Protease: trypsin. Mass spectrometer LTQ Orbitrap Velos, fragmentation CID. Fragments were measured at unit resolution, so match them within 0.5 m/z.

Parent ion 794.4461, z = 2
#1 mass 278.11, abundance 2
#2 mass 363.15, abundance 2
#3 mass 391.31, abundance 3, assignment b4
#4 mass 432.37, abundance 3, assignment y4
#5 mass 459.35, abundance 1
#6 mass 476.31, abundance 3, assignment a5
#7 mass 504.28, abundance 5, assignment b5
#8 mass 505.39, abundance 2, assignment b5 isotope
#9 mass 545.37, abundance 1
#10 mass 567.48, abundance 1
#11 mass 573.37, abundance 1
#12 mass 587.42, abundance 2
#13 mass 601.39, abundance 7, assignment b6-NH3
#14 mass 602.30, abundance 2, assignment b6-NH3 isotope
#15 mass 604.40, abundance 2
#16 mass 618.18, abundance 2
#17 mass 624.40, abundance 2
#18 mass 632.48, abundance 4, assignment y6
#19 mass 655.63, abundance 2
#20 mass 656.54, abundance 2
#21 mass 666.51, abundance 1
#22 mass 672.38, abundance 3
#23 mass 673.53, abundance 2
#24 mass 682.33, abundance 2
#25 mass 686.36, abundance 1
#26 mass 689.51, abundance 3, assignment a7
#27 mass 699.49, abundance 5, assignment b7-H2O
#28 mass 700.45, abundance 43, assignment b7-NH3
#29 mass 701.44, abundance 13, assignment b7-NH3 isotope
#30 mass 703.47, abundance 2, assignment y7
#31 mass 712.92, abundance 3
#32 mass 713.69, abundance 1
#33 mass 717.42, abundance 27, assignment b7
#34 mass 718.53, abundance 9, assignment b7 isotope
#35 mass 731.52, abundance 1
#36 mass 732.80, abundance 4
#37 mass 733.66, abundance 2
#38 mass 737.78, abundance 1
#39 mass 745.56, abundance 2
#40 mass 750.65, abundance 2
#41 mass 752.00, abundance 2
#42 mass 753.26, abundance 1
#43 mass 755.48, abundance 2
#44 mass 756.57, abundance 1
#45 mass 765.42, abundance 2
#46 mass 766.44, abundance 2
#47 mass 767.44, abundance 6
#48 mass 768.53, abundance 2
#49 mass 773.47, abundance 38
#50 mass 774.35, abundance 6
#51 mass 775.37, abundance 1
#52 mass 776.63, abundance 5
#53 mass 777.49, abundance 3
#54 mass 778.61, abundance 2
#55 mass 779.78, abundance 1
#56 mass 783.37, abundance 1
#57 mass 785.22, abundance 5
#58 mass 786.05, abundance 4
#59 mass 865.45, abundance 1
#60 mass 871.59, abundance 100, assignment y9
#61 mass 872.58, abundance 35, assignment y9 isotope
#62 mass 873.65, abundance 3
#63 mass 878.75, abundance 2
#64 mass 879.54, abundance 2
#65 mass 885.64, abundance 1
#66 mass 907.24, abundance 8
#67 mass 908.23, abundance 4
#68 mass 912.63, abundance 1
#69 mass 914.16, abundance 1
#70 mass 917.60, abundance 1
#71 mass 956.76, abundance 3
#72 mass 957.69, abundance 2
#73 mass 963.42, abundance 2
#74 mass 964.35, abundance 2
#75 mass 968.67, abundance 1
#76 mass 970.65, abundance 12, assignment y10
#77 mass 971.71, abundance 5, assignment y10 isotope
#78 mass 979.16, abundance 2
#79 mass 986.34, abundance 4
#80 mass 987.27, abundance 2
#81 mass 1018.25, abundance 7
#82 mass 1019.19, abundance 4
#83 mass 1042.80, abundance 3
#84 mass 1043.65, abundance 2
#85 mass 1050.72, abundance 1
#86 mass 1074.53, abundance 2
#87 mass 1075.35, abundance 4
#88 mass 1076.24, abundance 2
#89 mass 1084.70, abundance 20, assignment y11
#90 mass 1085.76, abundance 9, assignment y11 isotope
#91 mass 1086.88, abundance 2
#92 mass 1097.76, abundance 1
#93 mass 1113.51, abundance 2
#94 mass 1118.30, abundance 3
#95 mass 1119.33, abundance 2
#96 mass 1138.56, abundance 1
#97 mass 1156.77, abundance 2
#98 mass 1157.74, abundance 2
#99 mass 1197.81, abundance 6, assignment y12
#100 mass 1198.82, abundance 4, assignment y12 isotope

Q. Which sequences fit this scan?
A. GGYLLNVPAASISVAR
Est. probability: 0.99

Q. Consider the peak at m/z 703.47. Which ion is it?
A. That's y7 at m/z 703.47, in other words the last 7 residues (ASISVAR), charge 1+.

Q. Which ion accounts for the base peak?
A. The identity of the m/z 871.59 peak is y9: the last 9 residues (PAASISVAR), charge 1+.

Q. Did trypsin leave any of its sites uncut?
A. Zero.

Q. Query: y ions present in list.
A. y4, y6, y7, y9, y10, y11 and y12.